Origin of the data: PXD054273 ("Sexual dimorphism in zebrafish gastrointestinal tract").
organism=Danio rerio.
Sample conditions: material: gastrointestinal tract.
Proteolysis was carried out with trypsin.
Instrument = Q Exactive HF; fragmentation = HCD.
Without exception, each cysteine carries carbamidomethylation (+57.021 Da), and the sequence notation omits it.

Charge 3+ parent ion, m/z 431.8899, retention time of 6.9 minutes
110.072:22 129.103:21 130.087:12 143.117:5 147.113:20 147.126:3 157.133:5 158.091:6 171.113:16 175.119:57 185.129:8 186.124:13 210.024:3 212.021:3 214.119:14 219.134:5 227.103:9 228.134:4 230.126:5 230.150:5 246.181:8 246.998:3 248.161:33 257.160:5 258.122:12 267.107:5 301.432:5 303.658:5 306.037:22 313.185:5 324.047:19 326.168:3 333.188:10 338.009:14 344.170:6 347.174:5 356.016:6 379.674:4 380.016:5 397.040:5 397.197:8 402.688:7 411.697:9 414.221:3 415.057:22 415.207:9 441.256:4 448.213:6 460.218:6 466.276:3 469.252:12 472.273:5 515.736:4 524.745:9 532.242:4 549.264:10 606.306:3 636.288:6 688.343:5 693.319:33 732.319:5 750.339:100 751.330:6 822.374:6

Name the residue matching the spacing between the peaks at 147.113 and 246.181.
The interval measures 99.068 and matches valine (V), residue mass 99.068.

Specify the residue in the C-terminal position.
Residue: lysine (K).

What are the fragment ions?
[(147.11, "y1"), (246.18, "y2"), (472.27, "y4"), (688.34, "y6"), (606.31, "b5"), (303.66, "b5++"), (347.17, "b6++"), (822.37, "b7"), (411.70, "b7++"), (460.22, "b8++"), (524.75, "b9++"), (129.10, "y1-H2O"), (130.09, "y1-NH3"), (414.22, "b3-H2O"), (415.21, "b3-NH3"), (402.69, "b7-H2O++"), (515.74, "b9-H2O++")]

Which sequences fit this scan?
RKM[Oxidation]SSSEPEVK (0.90)

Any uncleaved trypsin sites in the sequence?
The count is 2, after R1 and K2.